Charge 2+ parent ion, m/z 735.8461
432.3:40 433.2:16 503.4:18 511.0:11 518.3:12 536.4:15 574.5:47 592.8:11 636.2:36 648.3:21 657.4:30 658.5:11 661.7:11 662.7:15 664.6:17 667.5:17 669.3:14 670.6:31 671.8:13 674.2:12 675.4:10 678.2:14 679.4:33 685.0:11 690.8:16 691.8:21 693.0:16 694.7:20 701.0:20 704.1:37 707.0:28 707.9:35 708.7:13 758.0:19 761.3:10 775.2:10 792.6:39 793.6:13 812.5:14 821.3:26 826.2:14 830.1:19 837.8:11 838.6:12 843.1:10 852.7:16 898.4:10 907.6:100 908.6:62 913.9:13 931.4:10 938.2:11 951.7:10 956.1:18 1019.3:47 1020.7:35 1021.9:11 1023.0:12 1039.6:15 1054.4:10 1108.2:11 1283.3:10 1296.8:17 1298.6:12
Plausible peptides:
1) AESYLDAM(+15.99)AASGIR 99%
Modified residues: oxidation on M8
Calculated mass: 1469.6820 Da
Backbone bonds with an ion: 8 of 13
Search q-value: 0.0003
Observed mass: 1469.678 Da
Order not shown by the fragments: A1-E2, S3-Y4, A7-M8, S11-I13
Peak annotations:
| m/z | ion |
|---|---|
| 907.6 | y9 |
| 908.6 | y9 iso1 |
| 574.5 | y6 |
| 432.3 | y4 |
| 792.6 | y8 |
| 636.2 | y12++ |
| 1020.7 | y10 |
| 679.4 | b6 |
| 503.4 | y5 |
| 1296.8 | b13 |
| 1039.6 | b10 |
| 536.4 | a5 |
| 793.6 | y8 iso1 |
| 511.0 | y10++ |

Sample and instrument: Source organism: Haloferax volcanii. Sample details: material: cytoplasmic extract, nickel affinity eluate; extract: His6-tag co-affinity isolation, tryptic digest. The protease here was trypsin. Mass spectrometer: LTQ Orbitrap Velos. Fragmentation method: CID. Low-resolution MS/MS; allow 0.5 m/z on fragment masses.